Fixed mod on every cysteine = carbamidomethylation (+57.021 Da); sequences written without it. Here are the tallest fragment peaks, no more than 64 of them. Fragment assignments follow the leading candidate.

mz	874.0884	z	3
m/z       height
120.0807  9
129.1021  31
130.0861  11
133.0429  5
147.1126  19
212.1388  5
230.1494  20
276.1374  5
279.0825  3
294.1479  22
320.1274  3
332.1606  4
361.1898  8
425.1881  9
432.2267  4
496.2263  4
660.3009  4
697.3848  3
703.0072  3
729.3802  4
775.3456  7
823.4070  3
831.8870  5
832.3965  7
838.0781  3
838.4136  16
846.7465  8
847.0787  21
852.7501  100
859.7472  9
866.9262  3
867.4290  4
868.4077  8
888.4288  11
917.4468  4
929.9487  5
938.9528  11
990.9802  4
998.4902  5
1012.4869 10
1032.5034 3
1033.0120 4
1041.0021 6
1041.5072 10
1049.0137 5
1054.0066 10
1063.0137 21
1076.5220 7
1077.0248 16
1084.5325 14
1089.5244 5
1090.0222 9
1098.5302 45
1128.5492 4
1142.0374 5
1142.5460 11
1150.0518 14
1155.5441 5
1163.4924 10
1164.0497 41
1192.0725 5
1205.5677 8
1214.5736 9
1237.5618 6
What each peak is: [(147.11, "y1"), (294.15, "y2"), (425.19, "y3"), (496.23, "y4"), (729.38, "y12++"), (1163.49, "b10"), (660.30, "b11++"), (775.35, "b13++"), (831.89, "b14++"), (888.43, "b15++"), (938.95, "b16++"), (1012.49, "b17++"), (1063.01, "b18++"), (1098.53, "b19++"), (1164.05, "b20++"), (1237.56, "b21++"), (129.10, "y1-H2O"), (130.09, "y1-NH3"), (230.15, "y2-CH4SO"), (276.14, "y2-H2O"), (361.19, "y3-CH4SO"), (432.23, "y4-CH4SO"), (929.95, "b16-H2O++"), (1054.01, "b18-H2O++"), (1089.52, "b19-H2O++"), (1090.02, "b19-NH3++"), (1155.54, "b20-NH3++"), (852.75, "precursor-CH4SO+++"), (868.41, "precursor-NH3+++"), (279.08, "internal MM[Oxidation]"), (120.08, "immonium F"), (133.04, "immonium C(cam)")]
Peptide: [Carbamyl]-GLCTGCSRLDRTEIITFTAMM[Oxidation]K - 30%

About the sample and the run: The protease used was trypsin. Acquisition details: instrument Orbitrap Exploris 480, fragmentation HCD.